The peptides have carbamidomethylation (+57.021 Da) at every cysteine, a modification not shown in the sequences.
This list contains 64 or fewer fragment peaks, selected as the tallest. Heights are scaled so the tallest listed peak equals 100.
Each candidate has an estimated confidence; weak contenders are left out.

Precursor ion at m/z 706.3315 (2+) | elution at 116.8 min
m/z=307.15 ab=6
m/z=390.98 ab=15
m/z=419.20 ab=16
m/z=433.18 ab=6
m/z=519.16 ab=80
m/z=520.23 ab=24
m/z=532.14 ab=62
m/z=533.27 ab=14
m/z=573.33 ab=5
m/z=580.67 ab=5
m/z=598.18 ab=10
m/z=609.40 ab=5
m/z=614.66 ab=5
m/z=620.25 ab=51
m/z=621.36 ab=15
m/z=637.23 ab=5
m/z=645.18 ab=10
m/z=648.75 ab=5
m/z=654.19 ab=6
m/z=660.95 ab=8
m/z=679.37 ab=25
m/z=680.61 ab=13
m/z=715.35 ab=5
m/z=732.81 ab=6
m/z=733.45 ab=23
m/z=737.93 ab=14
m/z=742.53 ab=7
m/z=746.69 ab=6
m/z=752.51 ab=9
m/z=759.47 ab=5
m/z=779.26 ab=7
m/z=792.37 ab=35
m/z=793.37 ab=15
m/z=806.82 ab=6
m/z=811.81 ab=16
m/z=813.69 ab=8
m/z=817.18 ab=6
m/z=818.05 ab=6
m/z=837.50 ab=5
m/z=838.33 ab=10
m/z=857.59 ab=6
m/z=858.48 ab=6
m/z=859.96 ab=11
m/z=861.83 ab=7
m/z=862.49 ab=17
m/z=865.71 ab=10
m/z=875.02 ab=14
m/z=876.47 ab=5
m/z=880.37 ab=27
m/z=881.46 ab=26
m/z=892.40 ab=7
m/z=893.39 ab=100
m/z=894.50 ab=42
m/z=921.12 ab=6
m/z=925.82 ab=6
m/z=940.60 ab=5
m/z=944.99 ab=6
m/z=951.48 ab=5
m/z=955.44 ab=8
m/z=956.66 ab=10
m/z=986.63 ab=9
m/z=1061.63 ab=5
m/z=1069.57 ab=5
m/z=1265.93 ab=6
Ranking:
1) (+27.99)-ENFLFLTPDCK, 90%
PTMs: formylation on the N-terminus; Formula: C64H94N14O20S; Explained intensity: 60%; Bonds covered: 6 of 10; Protein: Kininogen-1 (KNG1, P01042); Location: 209-219; Precursor neutral mass: 1410.648 Da
Labelled peaks: b7 893.39, y4 519.16, b4 532.14, y5 620.25, b7 iso1 894.50, b6 792.37, y7 880.37, b5 679.37, y4 iso1 520.23, y6 733.45, y7-18 862.49, b3 419.20, y5 iso1 621.36, b6 iso1 793.37, b4 iso1 533.27, y2 307.15, b7-17 876.47, y6-18 715.35

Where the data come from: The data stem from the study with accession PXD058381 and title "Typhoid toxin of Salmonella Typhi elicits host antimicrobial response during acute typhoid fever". The biological source of the sample is Homo sapiens. The digest was prepared with trypsin. Recorded with CID fragmentation (instrument: LTQ Orbitrap Elite). Fragment masses are of low resolution, good to about 0.5 m/z.